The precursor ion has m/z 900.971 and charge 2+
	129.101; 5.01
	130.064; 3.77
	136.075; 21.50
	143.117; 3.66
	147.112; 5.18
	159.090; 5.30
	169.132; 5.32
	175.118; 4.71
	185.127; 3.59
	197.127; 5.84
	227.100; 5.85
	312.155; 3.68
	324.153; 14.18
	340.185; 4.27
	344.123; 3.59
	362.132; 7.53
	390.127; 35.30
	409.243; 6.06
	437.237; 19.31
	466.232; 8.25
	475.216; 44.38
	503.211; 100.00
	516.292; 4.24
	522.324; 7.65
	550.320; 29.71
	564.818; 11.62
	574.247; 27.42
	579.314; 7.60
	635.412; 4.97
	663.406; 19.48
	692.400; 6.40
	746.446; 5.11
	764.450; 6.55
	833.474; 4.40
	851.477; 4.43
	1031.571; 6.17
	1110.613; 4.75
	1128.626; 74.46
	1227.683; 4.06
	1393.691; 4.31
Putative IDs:
1. (-17.03)-QDYLAVPPEILITSMK, probability 99%
Mods: cyclisation to pyroglutamate on the N-terminus | Molecular formula: C83H133N17O25S | Monoisotopic mass: 1799.9379 Da | Backbone bonds with an ion: 9 of 15 | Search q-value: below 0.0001 | Protein match: Glycine--tRNA ligase beta subunit (glyS, A0A0K2GG37) | Protein's organism: Nitrospira moscoviensis | Neutral mass: 1799.927 Da
Fragment annotation:
	129.101; 5.01 "y1-H2O"
	130.064; 3.77 "n/a"
	136.075; 21.50 "imm Y"
	143.117; 3.66 "n/a"
	147.112; 5.18 "y1"
	159.090; 5.30 "n/a"
	169.132; 5.32 "int VP-CO"
	175.118; 4.71 "n/a"
	185.127; 3.59 "int LA"
	197.127; 5.84 "int VP"
	227.100; 5.85 "int PE"
	312.155; 3.68 "n/a"
	324.153; 14.18 "int PPE"
	340.185; 4.27 "int PEI"
	344.123; 3.59 "n/a"
	362.132; 7.53 "a3"
	390.127; 35.30 "b3"
	409.243; 6.06 "n/a"
	437.237; 19.31 "int PPEI"
	466.232; 8.25 "y4"
	475.216; 44.38 "a4"
	503.211; 100.00 "b4"
	516.292; 4.24 "y9 2+"
	522.324; 7.65 "n/a"
	550.320; 29.71 "int PPEIL"
	564.818; 11.62 "y10 2+"
	574.247; 27.42 "b5"
	579.314; 7.60 "y5"
	635.412; 4.97 "n/a"
	663.406; 19.48 "int PPEILI"
	692.400; 6.40 "y6"
	746.446; 5.11 "n/a"
	764.450; 6.55 "n/a"
	833.474; 4.40 "n/a"
	851.477; 4.43 "n/a"
	1031.571; 6.17 "y9"
	1110.613; 4.75 "y10-H2O"
	1128.626; 74.46 "y10"
	1227.683; 4.06 "y11"
	1393.691; 4.31 "n/a"

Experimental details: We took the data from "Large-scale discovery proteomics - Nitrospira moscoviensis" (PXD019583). Organism(s): Nitrospira moscoviensis. Conditions of this sample: run type: fraction series; strain: M-1; genome: NZ_CP011801.1; material: cells; medium: NOB mineral salts medium with nitrite; setting: membrane bioreactor, steady state; extract: soluble protein fraction, high pH reversed-phase fractionated; fraction: high pH fraction 6. The protease here was trypsin. Instrument = Q Exactive.